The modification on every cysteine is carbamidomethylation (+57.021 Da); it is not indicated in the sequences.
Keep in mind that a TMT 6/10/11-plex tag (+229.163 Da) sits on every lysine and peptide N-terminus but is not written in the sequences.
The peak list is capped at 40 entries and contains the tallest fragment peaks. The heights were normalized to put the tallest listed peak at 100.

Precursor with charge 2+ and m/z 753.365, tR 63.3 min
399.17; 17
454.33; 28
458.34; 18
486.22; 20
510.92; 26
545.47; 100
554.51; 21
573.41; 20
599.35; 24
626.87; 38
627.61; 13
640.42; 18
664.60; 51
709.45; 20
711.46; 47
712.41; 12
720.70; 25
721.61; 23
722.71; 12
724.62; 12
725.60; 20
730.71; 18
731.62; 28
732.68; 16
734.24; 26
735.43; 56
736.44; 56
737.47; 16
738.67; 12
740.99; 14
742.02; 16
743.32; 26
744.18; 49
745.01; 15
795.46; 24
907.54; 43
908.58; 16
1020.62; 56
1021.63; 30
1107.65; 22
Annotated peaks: y3 399.17, y4 486.22, y5 599.35, y7 795.46, b2 454.33, b4 640.42, b5 711.46, b7 907.54, b8 1020.62, b8^2+ 510.92, b9 1107.65, b9^2+ 554.51, b11^2+ 664.60, p-18^2+ 744.18, b5 isotope 712.41, b7 isotope 908.58, b8 isotope 1021.63
Rank 1: HSADAPVLSYGC
Confidence: 99%
Modified residues: only the fixed ones | Formula: C62[13C]4H101N16[15N]O21S | Matched intensity: 46% | Bond coverage: 7 of 11 | Source protein: Deoxycytidine triphosphate deaminase (Synpcc7942_1900, Q31LY9) | Measured neutral mass: 1504.715 Da | Cleavage: one end was not made by the enzyme | Order not fixed by the main ion series: H1-S2, A3-D4, P6-V7, Y10-G11

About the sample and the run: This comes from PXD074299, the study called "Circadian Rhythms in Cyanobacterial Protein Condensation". Source species: Synechococcus elongatus PCC 7942 = FACHB-805. Peptides were produced with trypsin as the protease. Mass spectrometer Orbitrap Fusion Lumos, fragmentation CID. MS2 resolution: low (0.5 m/z tolerance).